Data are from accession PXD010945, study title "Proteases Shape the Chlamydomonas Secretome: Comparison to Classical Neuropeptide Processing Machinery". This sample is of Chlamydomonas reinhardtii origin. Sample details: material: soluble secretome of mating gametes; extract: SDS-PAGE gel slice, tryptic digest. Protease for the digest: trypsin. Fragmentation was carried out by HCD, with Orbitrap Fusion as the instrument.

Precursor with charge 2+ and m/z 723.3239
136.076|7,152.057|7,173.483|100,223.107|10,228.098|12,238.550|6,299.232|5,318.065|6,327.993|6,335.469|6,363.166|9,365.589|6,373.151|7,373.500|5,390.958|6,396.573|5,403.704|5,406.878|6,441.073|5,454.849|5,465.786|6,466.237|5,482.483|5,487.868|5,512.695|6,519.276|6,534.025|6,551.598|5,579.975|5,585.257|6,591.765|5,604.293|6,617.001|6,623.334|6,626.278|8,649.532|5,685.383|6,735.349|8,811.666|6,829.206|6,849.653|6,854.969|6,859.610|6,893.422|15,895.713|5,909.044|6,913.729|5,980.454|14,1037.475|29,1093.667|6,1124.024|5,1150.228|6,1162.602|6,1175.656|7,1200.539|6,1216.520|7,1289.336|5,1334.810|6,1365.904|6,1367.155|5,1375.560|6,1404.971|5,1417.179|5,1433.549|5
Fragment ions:
136.08,imm. Y
228.10,b3-H2O+
519.28,y5+
591.77,y12-H2O++
735.35,y7+
893.42,y9+
980.45,y10+
1037.48,y11+
1200.54,y12+
Proposed peptide: ASSYGSGTESTGDVK (fairly confident)
Mods: none | Elemental formula: C58H92N16O27 | Calculated mass: 1444.6318 Da | Explained intensity: 20% | Cleavages seen: 6 of 14 | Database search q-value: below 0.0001 | From protein: Hypoxanthine phosphoribosyltransferase (CHLRE_17g708100v5, A8IR93) | Location: 97-111 | Protein's organism: Chlamydomonas reinhardtii | Precursor neutral mass: 1444.633 Da | Order not fixed by the main ion series: A1-S3, G7-T8, E9-S10, T11-K15